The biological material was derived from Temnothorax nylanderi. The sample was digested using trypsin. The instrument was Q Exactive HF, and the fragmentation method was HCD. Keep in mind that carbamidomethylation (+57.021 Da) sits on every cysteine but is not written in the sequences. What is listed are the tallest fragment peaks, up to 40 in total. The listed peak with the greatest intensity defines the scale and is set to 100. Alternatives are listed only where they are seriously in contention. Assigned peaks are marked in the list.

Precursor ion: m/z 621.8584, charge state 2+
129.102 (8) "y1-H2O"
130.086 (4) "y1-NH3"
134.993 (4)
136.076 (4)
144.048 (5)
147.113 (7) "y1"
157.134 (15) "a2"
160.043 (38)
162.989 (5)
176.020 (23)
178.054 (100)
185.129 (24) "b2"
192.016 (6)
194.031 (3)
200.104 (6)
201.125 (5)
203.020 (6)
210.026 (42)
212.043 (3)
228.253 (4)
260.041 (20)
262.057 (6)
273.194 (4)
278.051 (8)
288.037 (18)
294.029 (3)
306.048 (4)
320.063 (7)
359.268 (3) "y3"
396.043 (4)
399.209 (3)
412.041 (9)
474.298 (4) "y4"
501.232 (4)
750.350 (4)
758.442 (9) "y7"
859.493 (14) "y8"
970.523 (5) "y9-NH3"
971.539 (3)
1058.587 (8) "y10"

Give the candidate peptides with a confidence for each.
1) IAAQTGNLDIVK	0.99

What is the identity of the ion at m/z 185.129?
For m/z 185.129, the assignment is b2: the first 2 residues (IA), charge 1+.

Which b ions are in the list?
b2.

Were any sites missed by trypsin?
No missed sites.